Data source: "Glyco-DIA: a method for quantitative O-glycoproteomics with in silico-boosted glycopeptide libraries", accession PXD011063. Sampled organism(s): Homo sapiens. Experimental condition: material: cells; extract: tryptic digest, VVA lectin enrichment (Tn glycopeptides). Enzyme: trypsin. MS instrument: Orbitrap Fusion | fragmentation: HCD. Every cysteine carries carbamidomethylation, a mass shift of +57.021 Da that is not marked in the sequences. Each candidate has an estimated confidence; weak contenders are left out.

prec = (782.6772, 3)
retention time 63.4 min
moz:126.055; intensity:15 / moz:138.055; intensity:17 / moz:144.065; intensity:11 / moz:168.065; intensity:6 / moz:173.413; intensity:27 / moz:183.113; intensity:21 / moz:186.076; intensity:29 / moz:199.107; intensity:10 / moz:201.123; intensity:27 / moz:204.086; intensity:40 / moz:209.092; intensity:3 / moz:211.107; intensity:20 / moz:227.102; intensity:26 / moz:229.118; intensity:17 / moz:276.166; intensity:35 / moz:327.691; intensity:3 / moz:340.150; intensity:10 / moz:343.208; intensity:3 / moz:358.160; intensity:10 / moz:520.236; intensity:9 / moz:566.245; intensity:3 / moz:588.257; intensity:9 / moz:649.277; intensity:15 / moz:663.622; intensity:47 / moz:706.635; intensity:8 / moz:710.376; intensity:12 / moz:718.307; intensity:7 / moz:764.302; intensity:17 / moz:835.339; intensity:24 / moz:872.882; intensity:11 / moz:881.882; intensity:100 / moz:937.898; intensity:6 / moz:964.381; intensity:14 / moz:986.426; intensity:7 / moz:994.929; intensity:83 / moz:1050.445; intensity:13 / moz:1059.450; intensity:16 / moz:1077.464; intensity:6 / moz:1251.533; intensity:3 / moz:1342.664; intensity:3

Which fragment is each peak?
199.11 [int(PT)]; 201.12 [a2+]; 209.09 [int(EP-H2O)]; 211.11 [b2-H2O+]; 227.10 [int(EP)]; 229.12 [b2+]; 276.17 [y2+]; 340.15 [b3-H2O+]; 358.16 [b3+]; 520.24 [y4+]; 566.25 [b5-H2O+]; 649.28 [y5+]; 663.62 [y17+++]; 706.64 [y18+++]; 718.31 [y12++]; 764.30 [y6+]; 835.34 [y7+]; 872.88 [y15-H2O++]; 881.88 [y15++]; 937.90 [y16-NH3++]; 964.38 [y8+]; 994.93 [y17++]; 1050.45 [y18-H2O++]; 1059.45 [y18++]; 1077.46 [y9+]; 1251.53 [b11-H2O+]

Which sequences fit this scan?
EVEPEPTEDKDLEADEEDTR (prob. 0.99)